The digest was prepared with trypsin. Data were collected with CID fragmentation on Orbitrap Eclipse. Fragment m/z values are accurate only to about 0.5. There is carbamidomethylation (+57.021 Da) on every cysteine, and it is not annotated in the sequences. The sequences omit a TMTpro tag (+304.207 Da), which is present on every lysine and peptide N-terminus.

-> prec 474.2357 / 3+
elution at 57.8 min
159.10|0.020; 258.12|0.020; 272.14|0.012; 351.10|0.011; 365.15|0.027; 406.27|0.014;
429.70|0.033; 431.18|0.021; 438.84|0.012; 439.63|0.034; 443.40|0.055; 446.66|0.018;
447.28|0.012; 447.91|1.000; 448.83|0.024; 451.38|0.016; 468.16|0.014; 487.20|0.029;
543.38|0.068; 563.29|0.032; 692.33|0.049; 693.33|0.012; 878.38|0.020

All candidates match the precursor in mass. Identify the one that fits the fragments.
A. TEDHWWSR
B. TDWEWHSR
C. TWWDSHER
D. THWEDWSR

D; THWEDWSR. Matched b and y ions: 4 for A, 1 for B, 1 for C and 11 for D.

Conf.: almost certain
Identified fragments: b2 at 543.38, y5 at 692.33, y6++ at 439.63, b4++ at 429.70, y4 at 563.29, b5++ at 487.20, b3++ at 365.15, imm(W) at 159.10, y6 at 878.38, b1 at 406.27, y5 M+1 at 693.33